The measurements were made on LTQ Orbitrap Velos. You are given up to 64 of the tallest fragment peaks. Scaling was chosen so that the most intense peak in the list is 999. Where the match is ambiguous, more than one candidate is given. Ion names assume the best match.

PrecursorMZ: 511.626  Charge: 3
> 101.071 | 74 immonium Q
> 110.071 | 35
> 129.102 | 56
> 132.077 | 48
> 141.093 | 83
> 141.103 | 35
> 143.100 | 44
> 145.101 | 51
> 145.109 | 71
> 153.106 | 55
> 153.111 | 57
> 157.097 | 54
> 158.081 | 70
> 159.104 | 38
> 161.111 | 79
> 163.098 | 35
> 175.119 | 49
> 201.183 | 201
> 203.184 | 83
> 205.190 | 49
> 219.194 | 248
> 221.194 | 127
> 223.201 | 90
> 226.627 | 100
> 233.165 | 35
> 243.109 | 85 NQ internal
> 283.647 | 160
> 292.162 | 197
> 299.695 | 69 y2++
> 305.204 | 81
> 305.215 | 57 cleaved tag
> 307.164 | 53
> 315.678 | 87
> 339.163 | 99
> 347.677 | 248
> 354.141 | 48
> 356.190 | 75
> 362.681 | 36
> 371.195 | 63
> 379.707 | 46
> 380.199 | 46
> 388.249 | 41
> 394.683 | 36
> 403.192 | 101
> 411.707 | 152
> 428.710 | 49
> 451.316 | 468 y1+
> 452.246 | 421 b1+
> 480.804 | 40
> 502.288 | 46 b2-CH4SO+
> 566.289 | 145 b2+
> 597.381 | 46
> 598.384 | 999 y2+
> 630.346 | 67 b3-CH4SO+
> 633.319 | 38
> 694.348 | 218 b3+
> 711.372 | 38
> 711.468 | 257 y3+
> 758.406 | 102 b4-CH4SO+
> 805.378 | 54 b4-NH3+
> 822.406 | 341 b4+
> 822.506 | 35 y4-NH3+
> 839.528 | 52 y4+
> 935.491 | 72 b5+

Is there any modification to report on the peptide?
Modified: yes (an iTRAQ 8-plex tag on the N-terminus, oxidation on M1 and an iTRAQ 8-plex tag on K7).

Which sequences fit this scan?
[+304.2054]-M[+15.9949]NQQIFK[+304.2054]
Estimated confidence: 99%

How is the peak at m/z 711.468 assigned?
For m/z 711.468, the assignment is y3+: the last 3 residues (IFK), charge 1+.

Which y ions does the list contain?
y1, y2, y3 and y4.

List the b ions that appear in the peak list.
b1, b2, b3, b4 and b5.